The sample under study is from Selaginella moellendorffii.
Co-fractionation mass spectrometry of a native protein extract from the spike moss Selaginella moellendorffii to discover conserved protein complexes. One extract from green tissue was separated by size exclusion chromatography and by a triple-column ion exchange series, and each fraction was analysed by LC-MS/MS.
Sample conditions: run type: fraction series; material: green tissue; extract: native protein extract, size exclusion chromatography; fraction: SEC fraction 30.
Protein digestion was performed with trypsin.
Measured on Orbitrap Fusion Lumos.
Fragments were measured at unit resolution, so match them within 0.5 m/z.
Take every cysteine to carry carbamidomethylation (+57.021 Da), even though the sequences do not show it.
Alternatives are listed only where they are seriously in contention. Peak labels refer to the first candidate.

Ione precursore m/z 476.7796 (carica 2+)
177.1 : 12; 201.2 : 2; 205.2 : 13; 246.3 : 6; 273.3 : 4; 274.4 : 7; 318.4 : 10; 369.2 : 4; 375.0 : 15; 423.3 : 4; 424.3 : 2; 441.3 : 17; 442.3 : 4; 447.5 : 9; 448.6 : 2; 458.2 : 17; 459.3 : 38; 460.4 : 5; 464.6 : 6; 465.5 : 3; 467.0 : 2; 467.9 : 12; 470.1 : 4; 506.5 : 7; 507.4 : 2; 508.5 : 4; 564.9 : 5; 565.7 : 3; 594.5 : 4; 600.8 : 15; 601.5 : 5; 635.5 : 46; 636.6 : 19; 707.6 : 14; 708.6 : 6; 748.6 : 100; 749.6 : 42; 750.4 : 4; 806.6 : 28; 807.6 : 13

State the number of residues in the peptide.
It has 8 residues.

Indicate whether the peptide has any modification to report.
The answer is no.

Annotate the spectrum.
246.3: y2 +VK
506.5: y4 +FL
635.5: y5 +E
748.6: y6 +L
375.0: y6(2+)
205.2: b2 +GF
318.4: b3 +L
447.5: b4 +E
594.5: b5 +F
707.6: b6 +L
806.6: b7 +V
177.1: a2
467.9: p-H2O(2+)
448.6: b4 M+1
507.4: y4 M+1
636.6: y5 M+1
708.6: b6 M+1
749.6: y6 M+1
807.6: b7 M+1

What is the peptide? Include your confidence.
  GFLEFLVK [near certain, 99%]

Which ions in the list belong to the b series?
b2, b3, b4, b5, b6 and b7.